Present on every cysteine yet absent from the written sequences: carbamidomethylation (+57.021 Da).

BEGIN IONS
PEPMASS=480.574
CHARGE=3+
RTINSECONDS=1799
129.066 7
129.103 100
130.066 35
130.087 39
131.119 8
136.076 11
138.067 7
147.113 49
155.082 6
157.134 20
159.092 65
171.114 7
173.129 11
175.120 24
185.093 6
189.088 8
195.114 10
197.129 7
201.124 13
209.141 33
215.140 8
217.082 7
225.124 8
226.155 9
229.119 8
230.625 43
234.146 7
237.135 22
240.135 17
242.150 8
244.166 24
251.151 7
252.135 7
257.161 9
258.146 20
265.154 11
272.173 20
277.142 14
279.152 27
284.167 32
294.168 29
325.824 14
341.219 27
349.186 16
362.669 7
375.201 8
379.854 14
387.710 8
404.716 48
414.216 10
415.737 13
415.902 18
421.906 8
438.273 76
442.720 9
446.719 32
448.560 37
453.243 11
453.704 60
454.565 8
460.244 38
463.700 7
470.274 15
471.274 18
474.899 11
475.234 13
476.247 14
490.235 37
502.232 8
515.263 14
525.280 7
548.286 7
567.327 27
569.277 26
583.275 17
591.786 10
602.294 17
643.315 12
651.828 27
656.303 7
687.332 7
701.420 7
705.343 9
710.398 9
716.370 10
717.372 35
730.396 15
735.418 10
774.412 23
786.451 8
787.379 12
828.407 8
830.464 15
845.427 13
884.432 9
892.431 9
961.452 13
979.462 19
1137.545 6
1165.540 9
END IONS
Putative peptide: HVERPASDSWQK - near certain
Modified residues: none | Calculated monoisotopic mass: 1438.6953 Da | Backbone bonds with an ion: 6 of 11 | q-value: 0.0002 | Protein: Chromodomain-helicase-DNA-binding protein 6 (CHD6, Q8TD26) | Location: 437-448 | Organism: Homo sapiens | Neutral mass: 1438.700 Da | Residues whose order the peaks leave open: E3-D8
Peaks accounted for: 129.10 y1-H2O, 130.09 y1-NH3, 147.11 y1, 159.09 immonium W, 209.14 a2, 237.14 b2, 257.16 y2-H2O, 258.15 y2-NH3, 446.72 b8++, 474.90 p-NH3+++, 475.23 p-NH3+++ isotope, 490.24 b9++, 548.29 y4, 583.28 b10++, 602.29 y10++, 643.32 y11-NH3++, 651.83 y11++, 892.43 b8, 961.45 b9-H2O, 979.46 b9, 1137.55 a10, 1165.54 b10

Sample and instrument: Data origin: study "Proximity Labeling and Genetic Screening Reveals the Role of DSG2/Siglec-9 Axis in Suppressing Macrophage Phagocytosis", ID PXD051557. Species of origin: Homo sapiens. Digestion: trypsin. Instrument: Q Exactive; fragmentation: HCD.